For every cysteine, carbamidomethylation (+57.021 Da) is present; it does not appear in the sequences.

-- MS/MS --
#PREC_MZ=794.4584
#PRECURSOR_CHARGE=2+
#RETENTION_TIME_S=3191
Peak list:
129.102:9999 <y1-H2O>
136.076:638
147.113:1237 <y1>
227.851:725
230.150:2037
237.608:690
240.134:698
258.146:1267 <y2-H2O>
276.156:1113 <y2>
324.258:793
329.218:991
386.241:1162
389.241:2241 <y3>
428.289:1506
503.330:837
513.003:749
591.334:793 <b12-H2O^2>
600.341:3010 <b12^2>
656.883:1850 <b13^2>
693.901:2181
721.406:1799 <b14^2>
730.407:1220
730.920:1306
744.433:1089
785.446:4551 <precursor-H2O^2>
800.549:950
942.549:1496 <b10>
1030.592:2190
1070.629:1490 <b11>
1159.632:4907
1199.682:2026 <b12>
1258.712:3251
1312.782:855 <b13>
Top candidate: RLGISLSGTGKELEK [0.90]
Molecular formula: C68H122N20O23; Precursor mass error: +1.9 ppm; Matched intensity: 55%; Protein match: Small ribosomal subunit protein uS4 (rpsD, A0ABM5LZZ5); Residues: 14-28; Order not fixed by the main ion series: R1-G10
Another precursor seems to contribute: VTKVEDDALILSKR/2 at m/z 793.96, with 329.218 is b3; 428.289 is b4; 503.330 is y4; 1030.592 is y9; 1159.632 is y10; 1258.712 is y11

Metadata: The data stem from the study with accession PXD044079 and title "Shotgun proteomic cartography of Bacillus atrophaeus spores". Taxonomy: Bacillus atrophaeus ATCC 9372. Sample details: strain: ATCC 9372; material: spores; extract: SDS-PAGE single band, trypsin digest. Proteins were cut into peptides with trypsin. Mass spectrometer: Q Exactive HF.